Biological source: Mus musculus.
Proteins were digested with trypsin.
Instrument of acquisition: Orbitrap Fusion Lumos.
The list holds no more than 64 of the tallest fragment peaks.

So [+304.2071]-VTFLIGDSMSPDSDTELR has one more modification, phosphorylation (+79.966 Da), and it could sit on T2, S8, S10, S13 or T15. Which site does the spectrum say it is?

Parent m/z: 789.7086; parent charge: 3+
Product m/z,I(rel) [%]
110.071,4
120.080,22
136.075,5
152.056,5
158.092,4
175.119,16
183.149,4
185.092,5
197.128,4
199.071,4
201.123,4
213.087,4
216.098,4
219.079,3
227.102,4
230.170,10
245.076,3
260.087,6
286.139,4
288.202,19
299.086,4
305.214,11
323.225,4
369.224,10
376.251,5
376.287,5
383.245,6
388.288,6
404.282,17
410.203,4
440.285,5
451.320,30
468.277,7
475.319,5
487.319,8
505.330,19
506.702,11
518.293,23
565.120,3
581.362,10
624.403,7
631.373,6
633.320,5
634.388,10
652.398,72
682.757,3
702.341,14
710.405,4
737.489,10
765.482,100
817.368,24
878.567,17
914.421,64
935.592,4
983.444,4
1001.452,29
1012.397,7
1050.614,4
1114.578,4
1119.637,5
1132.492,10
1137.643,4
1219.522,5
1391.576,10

The assignment to S13 agrees with y4 at 518.293 and y5 at 633.320, while the assignment to T15 does not. The signal assigned to y8^2+ at 506.702 and y8 at 1012.397 is compatible with S13 and not with S10. Judged by y8^2+ at 506.702, y8 at 1012.397 and b8 at 1137.643, the fit is to S13 and not to S8. The modification is located at S13, i.e. [+304.2071]-VTFLIGDSMSPDS[+79.9663]DTELR.

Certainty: 99%
Peak annotations: 120.080 [imm F] | 158.092 [y1-17] | 175.119 [y1] | 185.092 [internal SP] | 213.087 [internal PD] | 219.079 [internal SM] | 260.087 [internal GDS] | 286.139 [internal IGD] | 288.202 [y2] | 305.214 [whole tag] | 376.287 [a1] | 404.282 [b1] | 487.319 [b2-18] | 505.330 [b2] | 506.702 [y8^2+] | 518.293 [y4] | 624.403 [a3] | 633.320 [y5] | 634.388 [b3-18] | 652.398 [b3] | 702.341 [y6-98] | 737.489 [a4] | 765.482 [b4] | 817.368 [y7-98] | 878.567 [b5] | 914.421 [y8-98] | 935.592 [b6] | 1001.452 [y9-98] | 1012.397 [y8] | 1050.614 [b7] | 1119.637 [b8-18] | 1132.492 [y10-98] | 1137.643 [b8] | 1219.522 [y11-98] | 1391.576 [y13-98]